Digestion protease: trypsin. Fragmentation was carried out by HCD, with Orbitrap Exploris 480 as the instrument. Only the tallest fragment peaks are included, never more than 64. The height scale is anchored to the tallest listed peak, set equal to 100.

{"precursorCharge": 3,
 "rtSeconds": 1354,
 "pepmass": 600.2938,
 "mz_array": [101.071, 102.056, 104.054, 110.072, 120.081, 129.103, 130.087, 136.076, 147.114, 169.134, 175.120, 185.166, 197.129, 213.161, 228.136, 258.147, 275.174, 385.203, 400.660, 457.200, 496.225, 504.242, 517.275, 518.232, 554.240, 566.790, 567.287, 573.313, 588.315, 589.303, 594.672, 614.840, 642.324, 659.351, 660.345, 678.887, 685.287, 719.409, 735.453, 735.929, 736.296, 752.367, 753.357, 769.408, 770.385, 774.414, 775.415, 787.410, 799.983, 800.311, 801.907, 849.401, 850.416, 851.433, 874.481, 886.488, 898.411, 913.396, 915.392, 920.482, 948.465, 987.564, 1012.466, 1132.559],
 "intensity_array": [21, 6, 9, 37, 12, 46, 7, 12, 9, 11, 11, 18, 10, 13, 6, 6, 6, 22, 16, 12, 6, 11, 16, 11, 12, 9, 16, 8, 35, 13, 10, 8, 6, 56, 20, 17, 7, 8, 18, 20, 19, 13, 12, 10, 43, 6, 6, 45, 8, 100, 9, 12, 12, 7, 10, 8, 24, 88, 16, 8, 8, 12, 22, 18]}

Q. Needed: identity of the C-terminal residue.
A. Lysine (K).

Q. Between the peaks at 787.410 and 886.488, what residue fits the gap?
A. Delta = 99.078; match: valine (V) (residue mass 99.068).

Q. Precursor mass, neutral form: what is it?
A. Mass (neutral) 1797.860 Da, computed as (m/z − 1.00728) × 3.

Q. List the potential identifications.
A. M(ox)RSYMDLVQAANQQK (confidence 85%); or MRSYM(ox)DLVQAANQQK (confidence 10%)
The site of the modification is ambiguous.

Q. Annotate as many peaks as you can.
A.
m/z 147.114: y1
m/z 275.174: y2
m/z 517.275: y4
m/z 588.315: y5
m/z 659.351: y6
m/z 787.410: y7
m/z 886.488: y8
m/z 554.240: b4
m/z 685.287: b5
m/z 800.311: b6
m/z 400.660: b6^2
m/z 913.396: b7
m/z 457.200: b7^2
m/z 1012.466: b8
m/z 129.103: y1-H2O
m/z 130.087: y1-NH3
m/z 258.147: y2-NH3
m/z 642.324: y6-NH3
m/z 770.385: y7-NH3
m/z 849.401: b7-CH4SO
m/z 948.465: b8-CH4SO
m/z 185.166: int. LV-CO
m/z 213.161: int. LV
m/z 228.136: int. VQ
m/z 101.071: imm. Q
m/z 104.054: imm. M
m/z 136.076: imm. Y

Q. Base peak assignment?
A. The peak at m/z 800.311 is b6: the first 6 residues (MRSYMD), charge 1+.